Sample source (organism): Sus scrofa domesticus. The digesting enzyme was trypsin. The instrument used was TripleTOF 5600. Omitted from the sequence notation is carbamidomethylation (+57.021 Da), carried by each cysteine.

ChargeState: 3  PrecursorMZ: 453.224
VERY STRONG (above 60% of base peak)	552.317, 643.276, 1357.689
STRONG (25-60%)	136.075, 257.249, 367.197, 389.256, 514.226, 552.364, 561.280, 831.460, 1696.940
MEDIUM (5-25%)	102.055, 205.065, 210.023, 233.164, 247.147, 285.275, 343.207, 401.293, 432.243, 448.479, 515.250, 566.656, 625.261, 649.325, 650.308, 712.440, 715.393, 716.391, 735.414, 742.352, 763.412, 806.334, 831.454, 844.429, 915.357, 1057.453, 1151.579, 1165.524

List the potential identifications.
1. KFLYYEM(+15.99)GYK (prob. 0.98)

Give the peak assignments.
* 367.20 = y(3)
* 514.23 = y(4)
* 643.28 = y(5)
* 806.33 = y(6)
* 389.26 = b(3)
* 552.32 = b(4)
* 715.39 = b(5)
* 844.43 = b(6)
* 625.26 = y(5)-H2O
* 102.06 = immonium E
* 136.08 = immonium Y

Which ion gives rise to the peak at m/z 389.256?
The ion b(3) gives the peak at m/z 389.256; it corresponds to the first 3 residues (KFL), charge 1+.

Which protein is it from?
Glycerol-3-phosphate dehydrogenase (GPD2, A0A286ZKW5), residues 649 to 658 (other genes whose proteins hold it: 4).

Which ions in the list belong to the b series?
b3, b4, b5 and b6.